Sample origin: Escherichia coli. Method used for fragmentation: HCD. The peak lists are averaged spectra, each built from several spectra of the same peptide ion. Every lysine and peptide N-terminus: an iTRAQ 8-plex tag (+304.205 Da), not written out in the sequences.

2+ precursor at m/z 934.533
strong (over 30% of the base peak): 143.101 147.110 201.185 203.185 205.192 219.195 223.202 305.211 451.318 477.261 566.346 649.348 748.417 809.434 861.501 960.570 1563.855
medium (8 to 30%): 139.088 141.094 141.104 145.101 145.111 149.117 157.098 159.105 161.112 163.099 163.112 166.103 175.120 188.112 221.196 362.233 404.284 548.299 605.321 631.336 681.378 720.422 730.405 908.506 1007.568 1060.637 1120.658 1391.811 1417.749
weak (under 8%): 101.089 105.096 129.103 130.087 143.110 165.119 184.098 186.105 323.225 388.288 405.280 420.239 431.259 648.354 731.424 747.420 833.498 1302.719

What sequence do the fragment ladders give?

The precursor ion (m/z 934.533, charge 2+) has a neutral mass of 1867.051 Da.

y-ion series, C-terminus onward, starting at 19.018 (water plus a proton):
y1 451.318: +432.300 = K(+304.21)
y2 566.346: +115.028 = D
y3 681.378: +115.032 = D
y? 809.434: +128.056 = a gap that may be Q, or A + G (this step gives no order)
y? 908.506: +99.072 = V
y? 1007.568: +99.062 = V
y? 1120.658: +113.090 = L/I
y? 1391.811: +271.153 = an unassigned stretch
Interval from the last y ion to the full peptide (MH+): 476.25 = a gap that may be D + G, after taking off the terminal +304.21 (this step gives no order)

Take a proton (1.007) as the start and read the b series from the N-terminus:
b1 362.233: +361.226 = G with the terminal +304.21
b2 477.261: +115.028 = D
b3 548.299: +71.038 = A
b4 649.348: +101.049 = T
b5 748.417: +99.069 = V
b6 861.501: +113.084 = L/I
b7 960.570: +99.069 = V
b? 1302.719: +342.149 = an unassigned stretch
b? 1417.749: +115.030 = D
Remainder from the last b ion to MH+ minus water: 432.30 = K(+304.21)

That gives GDATVLVV(128.056 Da)DDK; these steps do not settle the rest. Read L as L or I.

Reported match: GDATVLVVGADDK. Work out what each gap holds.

128.056 Da is GA, whose residues add up to 128.059.
The peptide's calculated mass is 1867.051 Da.

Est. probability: 99%
Assigned peaks: 129.103 internal VG-CO | 157.098 internal VG | 305.211 intact tag | 362.233 b1 | 451.318 y1 | 477.261 b2 | 548.299 b3 | 566.346 y2 | 631.336 b4-H2O | 649.348 b4 | 681.378 y3 | 720.422 a5 | 730.405 b5-H2O | 748.417 b5 | 809.434 y5 | 833.498 a6 | 861.501 b6 | 908.506 y6 | 960.570 b7 | 1007.568 y7 | 1120.658 y8 | 1302.719 b11 | 1391.811 y11 | 1417.749 b12